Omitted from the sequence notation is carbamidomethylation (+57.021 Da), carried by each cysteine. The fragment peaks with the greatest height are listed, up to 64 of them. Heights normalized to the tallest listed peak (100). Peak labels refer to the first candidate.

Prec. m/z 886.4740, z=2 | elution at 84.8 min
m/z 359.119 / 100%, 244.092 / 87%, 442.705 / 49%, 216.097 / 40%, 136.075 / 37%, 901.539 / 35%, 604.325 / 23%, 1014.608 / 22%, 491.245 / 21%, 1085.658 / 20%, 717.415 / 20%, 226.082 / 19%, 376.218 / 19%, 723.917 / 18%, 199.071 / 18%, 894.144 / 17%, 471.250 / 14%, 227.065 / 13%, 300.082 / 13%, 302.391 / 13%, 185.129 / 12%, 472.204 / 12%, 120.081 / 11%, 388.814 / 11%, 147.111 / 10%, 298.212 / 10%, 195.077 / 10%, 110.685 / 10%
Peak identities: y1 = 147.111, y4 = 376.218, y5 = 491.245, y6 = 604.325, y7 = 717.415, y9 = 901.539, y10 = 1014.608, y11 = 1085.658, b2 = 244.092, b3 = 359.119, b4 = 472.204, b2-H2O = 226.082, b2-NH3 = 227.065, a2 = 216.097, int(AL) = 185.129, int(LAL) = 298.212
Best hit: NEDLNTALALILDASAK, 99%
Chemical formula: C76H130N20O28
Error: -1.6 ppm
Stretches of unproven order: N1-E2, N5-T6, A9-L10, A14-A16

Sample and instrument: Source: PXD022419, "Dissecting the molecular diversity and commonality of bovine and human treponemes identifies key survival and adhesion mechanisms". Sample details: material: cell pellet. The proteins underwent trypsin digestion. For these measurements the instrument was Q Exactive.